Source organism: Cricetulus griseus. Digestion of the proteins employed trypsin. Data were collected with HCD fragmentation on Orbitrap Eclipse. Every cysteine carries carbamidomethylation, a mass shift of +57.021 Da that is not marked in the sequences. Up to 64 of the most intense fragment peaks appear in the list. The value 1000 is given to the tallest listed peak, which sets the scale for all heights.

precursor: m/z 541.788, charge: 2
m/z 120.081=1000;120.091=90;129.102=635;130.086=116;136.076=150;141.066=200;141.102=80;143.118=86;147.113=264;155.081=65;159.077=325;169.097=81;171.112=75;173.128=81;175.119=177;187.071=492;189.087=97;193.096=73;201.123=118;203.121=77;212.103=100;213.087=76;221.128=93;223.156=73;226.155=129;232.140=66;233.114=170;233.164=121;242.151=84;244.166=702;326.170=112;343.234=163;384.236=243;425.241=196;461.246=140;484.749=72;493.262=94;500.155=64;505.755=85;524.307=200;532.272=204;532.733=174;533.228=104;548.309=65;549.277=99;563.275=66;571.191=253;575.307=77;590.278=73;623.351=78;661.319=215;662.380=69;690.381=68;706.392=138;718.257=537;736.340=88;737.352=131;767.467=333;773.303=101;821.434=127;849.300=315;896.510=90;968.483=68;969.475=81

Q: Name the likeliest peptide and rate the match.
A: GEEPDIVVPK
ID confidence: 99%
Next best: none close

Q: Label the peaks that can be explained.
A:
- y1-H2O, 129.102
- y1-NH3, 130.086
- y1, 147.113
- a2, 159.077
- b2, 187.071
- y2-H2O, 226.155
- y2, 244.166
- internal PDI, 326.170
- y3, 343.234
- y7^2+, 384.236
- internal PDIV, 425.241
- internal PDIVV, 524.307
- y7, 767.467
- y8, 896.510

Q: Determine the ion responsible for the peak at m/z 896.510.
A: Ion y8 is the peak at m/z 896.510: the last 8 residues (EPDIVVPK), charge 1+.

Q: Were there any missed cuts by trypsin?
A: Missed cleavages: none.

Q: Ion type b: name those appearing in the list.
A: b2.